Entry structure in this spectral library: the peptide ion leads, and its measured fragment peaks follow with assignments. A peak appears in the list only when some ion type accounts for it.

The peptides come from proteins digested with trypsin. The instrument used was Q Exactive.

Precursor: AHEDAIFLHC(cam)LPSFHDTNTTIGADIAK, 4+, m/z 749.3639
(207.1134,12) internal SF-CO; (209.1035,100) b2; (216.0983,6) internal TN; (218.1503,32) y2; (235.1082,6) internal SF; (244.0932,7) internal GAD; (246.1272,9) internal C(cam)L-CO; (253.0930,8) internal HD
(274.1207,7) internal C(cam)L; (298.0986,10) internal HC(cam); (300.1562,10) internal DAI; (316.1140,11) internal EDA; (331.2343,23) y3; (338.1458,22) b3; (357.1761,13) internal IGAD; (411.1830,13) internal LHC(cam)
(446.2615,12) y4; (453.1726,17) b4; (524.2100,21) b5; (574.3213,53) y6; (637.2949,40) b6; (687.4037,27) y7; (784.3647,55) b7; (788.4514,26) y8
(889.4999,37) y9; (897.4470,61) b8; (1003.5458,31) y10; (1034.5027,29) b9; (1104.5889,38) y11; (1194.5383,42) b10; (1202.5891,11) y12-NH3; (1219.6198,49) y12
(1307.6113,38) b11; (1356.6689,27) y13; (1670.8163,12) y16-NH3; (1687.8193,75) y16; (1800.9105,8) y17; (1890.8613,30) b16; (1991.8993,7) b17; (2097.9954,31) y19
(2189.0020,26) b19-H2O
Conf.: firm

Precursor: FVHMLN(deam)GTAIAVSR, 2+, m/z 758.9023
(110.0696,31) imm. H; (120.0812,6) imm. F; (158.0926,1) y1-NH3; (175.1190,6) y1; (219.1493,5) a2; (237.1348,4) internal VH; (241.1116,5) internal HM-CO; (262.1511,3) y2
(269.1068,23) internal HM; (366.1926,11) b3-H2O; (368.1745,1) internal VHM; (382.1902,3) internal HML; (384.2033,60) b3; (432.2562,3) y4; (487.2507,4) a4; (497.2174,4) internal HMLN(deam)
(515.2444,13) b4; (545.3425,2) y5; (600.3331,2) a5; (616.3791,3) y6; (628.3290,6) b5; (717.4275,3) y7; (726.3263,1) b6-NH3; (756.4363,2) y8-H2O
(774.4470,66) y8; (871.4668,4) y9-H2O; (872.4518,7) y9-NH3; (889.4738,84) y9; (984.5459,5) y10-H2O; (1002.5582,100) y10; (1115.5911,3) y11-H2O; (1133.5986,63) y11
(1252.6466,7) y12-H2O; (1270.6582,37) y12
Conf.: firm

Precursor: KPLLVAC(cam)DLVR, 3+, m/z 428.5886
(133.0431,35) imm. C(cam); (143.1179,12) internal VA-CO; (171.1129,7) internal VA; (175.1193,56) y1; (183.1494,9) internal PL-CO; (199.1809,8) internal LL-CO; (201.1234,10) internal DL-CO; (204.0804,2) internal AC(cam)-CO
(211.1441,19) internal PL; (226.1553,14) b2; (227.1754,5) internal LL; (229.1187,8) internal DL; (232.0751,2) internal AC(cam); (257.1606,10) y2-NH3; (274.1874,29) y2; (276.0651,12) internal C(cam)D
(321.2285,14) b3-H2O; (322.6633,2) y5-H2O++; (324.2286,32) internal PLL; (339.2388,28) b3; (347.1023,7) internal AC(cam)D; (370.2436,4) y3-NH3; (387.2715,68) y3; (389.1488,10) internal C(cam)DL
(423.2970,8) internal PLLV; (424.3290,3) a4; (434.3135,3) b4-H2O; (452.3231,84) b4; (460.1879,2) internal AC(cam)DL; (485.2694,2) y4-NH3; (494.3350,3) internal PLLVA; (502.2987,100) y4
(523.3973,6) a5; (551.3918,83) b5; (594.4354,3) a6; (622.4282,33) b6; (644.3175,4) y5-H2O; (645.3044,5) y5-NH3; (662.3287,89) y5; (733.3666,47) y6
(832.4332,3) y7; (897.4857,6) b8
Conf.: firm

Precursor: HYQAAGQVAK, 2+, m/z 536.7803
(84.0452,3) imm. Q-NH3; (84.0813,23) imm. K-NH3; (110.0719,100) imm. H; (129.1023,39) y1-H2O; (130.0864,17) y1-NH3; (136.0758,5) imm. Y; (147.1131,21) y1; (186.0877,5) internal GQ
(200.1398,5) y2-H2O; (218.1502,22) y2; (273.1351,49) a2; (286.1349,5) b5++; (292.1294,4) internal YQ; (301.1298,42) b2; (317.2190,8) y3; (328.1625,4) internal QAAG
(411.1787,24) b3-H2O; (500.2267,18) b4; (571.2626,28) b5; (573.3329,8) y6; (628.2863,11) b6; (644.3732,25) y7; (755.4020,11) y8-NH3; (756.3442,54) b7
(772.4293,18) y8; (935.4926,27) y9
Conf.: firm